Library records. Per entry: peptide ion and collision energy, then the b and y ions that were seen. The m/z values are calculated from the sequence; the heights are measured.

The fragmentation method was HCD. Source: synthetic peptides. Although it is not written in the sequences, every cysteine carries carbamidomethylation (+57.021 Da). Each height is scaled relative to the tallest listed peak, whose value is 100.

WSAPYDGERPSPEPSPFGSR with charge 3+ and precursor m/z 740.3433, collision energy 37
> [175.119, 25] = y1
> [274.119, 9] = b2
> [282.150, 5] = y5 2+
> [319.172, 5] = y3
> [466.241, 6] = y4
> [563.294, 25] = y5
> [650.326, 7] = y6
> [657.333, 16] = y12 2+
> [747.378, 61] = y7
> [750.365, 100] = y14 2+
> [807.879, 33] = y15 2+
> [889.411, 37] = y16 2+
> [937.937, 78] = y17 2+
> [973.456, 40] = y18 2+
> [973.474, 40] = y9
> [1016.972, 30] = y19 2+
> [1060.506, 4] = y10
> [1157.559, 28] = y11

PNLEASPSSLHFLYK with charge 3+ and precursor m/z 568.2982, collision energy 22
> [147.113, 11] = y1
> [212.103, 53] = b2
> [310.176, 11] = y2
> [325.187, 20] = b3
> [354.197, 9] = y5 2+
> [454.230, 10] = b4
> [525.267, 4] = b5
> [546.298, 45] = y9 2+
> [567.283, 11] = b11 2+
> [570.329, 9] = y4
> [589.814, 21] = y10 2+
> [612.299, 10] = b6
> [625.332, 34] = y11 2+
> [689.854, 47] = y12 2+
> [697.359, 9] = b13 2+
> [707.388, 20] = y5
> [746.396, 100] = y13 2+
> [778.891, 9] = b14 2+
> [803.417, 36] = y14 2+
> [820.472, 4] = y6
> [994.536, 3] = y8
> [1091.588, 18] = y9
> [1249.658, 4] = y11

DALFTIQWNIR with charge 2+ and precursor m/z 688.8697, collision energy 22
> [175.119, 13] = y1
> [187.071, 21] = b2
> [288.203, 7] = y2
> [300.155, 75] = b3
> [402.246, 18] = y3
> [415.238, 3] = y6 2+
> [447.224, 30] = b4
> [465.761, 2] = y7 2+
> [539.296, 35] = y8 2+
> [548.271, 23] = b5
> [588.325, 42] = y4
> [595.838, 23] = y9 2+
> [661.356, 12] = b6
> [716.384, 73] = y5
> [789.414, 8] = b7
> [829.468, 49] = y6
> [930.516, 100] = y7
> [975.493, 6] = b8
> [1077.584, 57] = y8
> [1089.536, 1] = b9
> [1190.668, 2] = y9
> [1202.620, 4] = b10

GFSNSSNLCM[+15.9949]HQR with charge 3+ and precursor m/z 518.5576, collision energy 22
> [175.119, 1] = y1
> [205.097, 21] = b2
> [292.129, 5] = b3
> [294.140, 1] = y4 2+
> [303.178, 1] = y2
> [374.155, 1] = y5 2+
> [406.172, 1] = b4
> [430.697, 1] = y6 2+
> [440.236, 1] = y3
> [487.718, 2] = y7 2+
> [493.204, 1] = b5
> [531.234, 10] = y8 2+
> [574.750, 16] = y9 2+
> [580.236, 1] = b6
> [587.272, 1] = y4
> [626.248, 1] = b11 2+
> [631.772, 18] = y10 2+
> [675.288, 100] = y11 2+
> [747.302, 1] = y5
> [860.387, 1] = y6
> [974.430, 1] = y7
> [1061.462, 1] = y8

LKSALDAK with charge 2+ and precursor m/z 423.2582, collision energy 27
> [147.113, 6] = y1
> [218.150, 33] = y2
> [242.186, 13] = b2
> [329.218, 2] = b3
> [333.177, 4] = y3
> [366.716, 18] = y7 2+
> [400.255, 1] = b4
> [446.261, 3] = y4
> [513.340, 1] = b5
> [517.298, 6] = y5
> [604.330, 100] = y6
> [628.366, 10] = b6
> [699.404, 1] = b7
> [732.425, 13] = y7

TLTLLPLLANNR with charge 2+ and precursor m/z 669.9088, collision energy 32
> [175.119, 1] = y1
> [215.139, 22] = b2
> [289.162, 1] = y2
> [316.187, 15] = b3
> [399.235, 7] = y7 2+
> [403.205, 2] = y3
> [429.271, 9] = b4
> [455.777, 2] = y8 2+
> [474.242, 5] = y4
> [542.355, 3] = b5
> [587.326, 4] = y5
> [639.408, 1] = b6
> [700.410, 3] = y6
> [752.492, 1] = b7
> [797.463, 100] = y7
> [910.547, 12] = y8
> [1023.631, 5] = y9
> [1124.679, 7] = y10

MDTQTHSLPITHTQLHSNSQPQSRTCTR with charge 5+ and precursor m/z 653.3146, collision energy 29
> [175.119, 15] = y1
> [247.075, 49] = b2
> [348.122, 13] = b3
> [357.647, 12] = b6 2+
> [401.163, 14] = b7 2+
> [503.248, 42] = y8 2+
> [506.232, 26] = b9 2+
> [520.243, 10] = y13 3+
> [537.245, 16] = y4
> [567.278, 10] = y9 2+
> [610.794, 22] = y10 2+
> [634.306, 44] = y16 3+
> [667.815, 35] = y11 2+
> [679.993, 62] = y17 3+
> [681.662, 11] = b18 3+
> [693.346, 15] = y5
> [711.331, 65] = y12 2+
> [713.675, 83] = y18 3+
> [751.370, 40] = y19 3+
> [779.861, 95] = y13 2+
> [780.378, 53] = y6
> [783.721, 100] = y20 3+
> [801.320, 21] = b7
> [836.403, 21] = y14 2+
> [850.426, 21] = y22 3+
> [900.432, 22] = y15 2+
> [914.404, 32] = b8
> [929.795, 14] = y24 3+
> [950.956, 29] = y16 2+
> [1070.009, 12] = y18 2+
> [1124.541, 12] = b10

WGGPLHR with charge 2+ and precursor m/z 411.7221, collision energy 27
> [175.119, 28] = y1
> [244.108, 11] = b2
> [261.661, 6] = y4 2+
> [290.172, 14] = y5 2+
> [301.130, 7] = b3
> [312.178, 11] = y2
> [318.682, 12] = y6 2+
> [425.262, 6] = y3
> [522.315, 21] = y4
> [579.336, 44] = y5
> [636.358, 100] = y6
> [648.325, 2] = b6

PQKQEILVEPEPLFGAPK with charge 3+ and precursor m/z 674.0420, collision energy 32
> [147.113, 29] = y1
> [226.119, 27] = b2
> [244.166, 42] = y2
> [362.703, 12] = b6 2+
> [365.218, 25] = y7 2+
> [372.224, 14] = y4
> [478.266, 31] = y9 2+
> [519.293, 25] = y5
> [611.315, 13] = b5
> [724.399, 31] = b6
> [729.429, 99] = y7
> [837.483, 19] = b7
> [858.472, 15] = y8
> [936.551, 11] = b8
> [955.525, 100] = y9
> [1065.594, 13] = b9
> [1084.567, 14] = y10

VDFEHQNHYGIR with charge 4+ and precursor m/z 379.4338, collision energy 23
> [175.119, 2] = y1
> [215.103, 3] = b2
> [254.648, 1] = y4 2+
> [288.203, 1] = y2
> [323.177, 3] = y5 2+
> [342.174, 4] = y8 3+
> [345.224, 11] = y3
> [380.198, 3] = y6 2+
> [385.188, 2] = y9 3+
> [434.211, 25] = y10 3+
> [444.228, 3] = y7 2+
> [472.553, 100] = y11 3+
> [508.288, 12] = y4
> [512.757, 18] = y8 2+
> [577.279, 15] = y9 2+
> [628.273, 1] = b5
> [645.347, 1] = y5
> [650.813, 1] = y10 2+
> [759.390, 2] = y6
> [887.448, 2] = y7

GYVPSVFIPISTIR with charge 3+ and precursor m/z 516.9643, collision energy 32
> [175.119, 29] = y1
> [221.092, 50] = b2
> [320.160, 15] = b3
> [343.713, 42] = y6 2+
> [476.283, 44] = y4
> [589.367, 19] = y5
> [686.420, 100] = y6
> [750.382, 16] = b7
> [799.504, 9] = y7
> [946.572, 10] = y8

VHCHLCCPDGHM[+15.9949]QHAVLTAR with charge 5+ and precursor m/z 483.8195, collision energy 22
> [175.119, 3] = y1
> [230.648, 3] = y4 2+
> [237.135, 10] = b2
> [267.616, 5] = b4 2+
> [280.182, 3] = y5 2+
> [315.700, 3] = y6 2+
> [324.158, 5] = b5 2+
> [347.204, 15] = y3
> [412.880, 79] = y11 3+
> [460.288, 39] = y4
> [483.574, 100] = y13 3+
> [521.777, 7] = y9 2+
> [534.224, 7] = b4
> [559.356, 16] = y5
> [590.228, 40] = b9 2+
> [595.899, 17] = b14 3+
> [619.578, 14] = b15 3+
> [627.955, 4] = y16 3+
> [724.857, 4] = y13 2+
> [807.339, 3] = b6

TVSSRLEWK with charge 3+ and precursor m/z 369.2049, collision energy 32
> [147.113, 100] = y1
> [201.123, 20] = b2
> [333.192, 49] = y2
> [409.730, 4] = y6 2+
> [453.246, 81] = y7 2+
> [502.780, 14] = y8 2+
> [575.319, 8] = y4
> [644.373, 9] = b6
> [818.452, 6] = y6
> [905.484, 12] = y7